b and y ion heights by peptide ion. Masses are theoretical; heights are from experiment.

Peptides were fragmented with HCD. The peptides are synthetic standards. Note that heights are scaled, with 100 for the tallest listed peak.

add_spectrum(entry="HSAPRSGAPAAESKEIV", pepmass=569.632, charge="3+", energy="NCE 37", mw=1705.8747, msms=[(118.086, 12.9, "y1"), (225.098, 66.6, "b2"), (231.170, 30.8, "y2"), (275.148, 3.7, "b5^2"), (296.135, 13.1, "b3"), (318.664, 0.9, "b6^2"), (347.175, 2.6, "b7^2"), (360.213, 0.9, "y3"), (382.694, 17.5, "b8^2"), (431.220, 14.3, "b9^2"), (466.738, 60.0, "b10^2"), (472.258, 2.0, "y9^2"), (502.257, 80.7, "b11^2"), (549.289, 3.0, "b5"), (566.778, 100.0, "b12^2"), (575.340, 1.6, "y5"), (610.294, 52.4, "b13^2"), (674.342, 12.5, "b14^2"), (693.343, 2.2, "b7"), (704.383, 2.1, "y6"), (706.381, 1.6, "y14^2"), (738.863, 18.1, "b15^2"), (741.899, 1.2, "y15^2"), (764.380, 25.5, "b8"), (785.415, 3.7, "y16^2"), (795.405, 6.6, "b16^2"), (932.470, 10.2, "b10"), (1003.507, 13.0, "b11"), (1132.549, 12.4, "b12"), (1219.581, 3.7, "b13")])

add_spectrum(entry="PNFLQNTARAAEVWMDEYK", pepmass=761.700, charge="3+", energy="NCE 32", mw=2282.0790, msms=[(147.113, 32.1, "y1"), (212.103, 86.0, "b2"), (310.176, 38.8, "y2"), (359.171, 47.9, "b3"), (439.219, 9.8, "y3"), (472.255, 20.9, "b4"), (554.246, 11.6, "y4"), (657.333, 26.3, "b12^2"), (685.286, 7.5, "y5"), (785.372, 9.2, "y13^2"), (842.393, 43.6, "y14^2"), (871.365, 29.5, "y6"), (906.423, 66.4, "y15^2"), (962.965, 85.3, "y16^2"), (970.434, 10.9, "y7"), (1036.499, 100.0, "y17^2"), (1093.520, 94.1, "y18^2")])

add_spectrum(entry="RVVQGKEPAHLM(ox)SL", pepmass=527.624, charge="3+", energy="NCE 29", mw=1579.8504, msms=[(110.071, 5.7, "Imm-H"), (132.102, 12.2, "y1"), (219.134, 31.9, "y2"), (242.156, 2.9, "b4^2"), (256.177, 3.9, "b2"), (334.714, 6.2, "b6^2"), (355.245, 18.9, "b3"), (366.169, 18.9, "y3"), (392.705, 13.4, "y7^2"), (399.235, 100.0, "b7^2"), (447.761, 3.5, "b8^2"), (479.253, 9.2, "y4"), (483.304, 39.6, "b4"), (521.273, 3.8, "y9^2"), (540.325, 45.7, "b5"), (549.784, 2.5, "y10^2"), (551.809, 95.9, "b10^2"), (608.352, 60.9, "b11^2"), (616.312, 10.7, "y5"), (668.420, 25.3, "b6"), (681.869, 36.8, "b12^2"), (687.349, 4.0, "y6"), (725.385, 16.0, "b13^2"), (784.402, 64.1, "y7"), (797.463, 15.4, "b7"), (913.445, 14.1, "y8"), (1041.540, 1.5, "y9"), (1098.561, 2.3, "y10")])

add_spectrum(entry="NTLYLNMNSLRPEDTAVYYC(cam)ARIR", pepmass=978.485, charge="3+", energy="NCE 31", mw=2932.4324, msms=[(175.119, 41.4, "y1"), (216.098, 98.3, "b2"), (329.182, 73.1, "b3"), (636.830, 100.0, "y10^2"), (807.391, 23.8, "y13^2"), (964.456, 17.5, "b8"), (985.499, 19.0, "y16^2"), (1042.521, 15.2, "y17^2"), (1165.062, 23.5, "y19^2"), (1221.604, 38.5, "y20^2"), (1272.652, 23.3, "y10"), (1303.136, 31.2, "y21^2")])

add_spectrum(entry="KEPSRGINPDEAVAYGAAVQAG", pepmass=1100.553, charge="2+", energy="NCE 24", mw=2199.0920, msms=[(374.203, 5.3, "y4"), (445.241, 2.6, "y5"), (516.278, 2.8, "y6"), (573.299, 11.6, "y7"), (598.331, 3.7, "b5"), (647.823, 2.3, "b12^2"), (697.357, 3.1, "b13^2"), (732.876, 6.2, "b14^2"), (736.362, 16.0, "y8"), (768.436, 8.9, "b7"), (807.400, 12.6, "y9"), (814.407, 11.7, "b15^2"), (842.918, 7.7, "b16^2"), (878.437, 27.4, "b17^2"), (882.479, 18.1, "b8"), (906.468, 2.1, "y10"), (913.955, 61.5, "b18^2"), (963.489, 100.0, "b19^2"), (971.984, 47.1, "y20^2"), (977.505, 3.6, "y11"), (1027.519, 89.8, "b20^2"), (1036.506, 10.1, "y21^2"), (1063.037, 94.0, "b21^2"), (1094.559, 17.1, "b10"), (1106.548, 4.3, "y12"), (1223.601, 8.4, "b11"), (1294.639, 8.1, "b12"), (1318.627, 8.8, "y14"), (1393.707, 18.4, "b13"), (1464.744, 15.3, "b14"), (1627.807, 10.9, "b15"), (1684.829, 2.9, "b16"), (1755.866, 3.1, "b17"), (1925.972, 4.7, "b19")])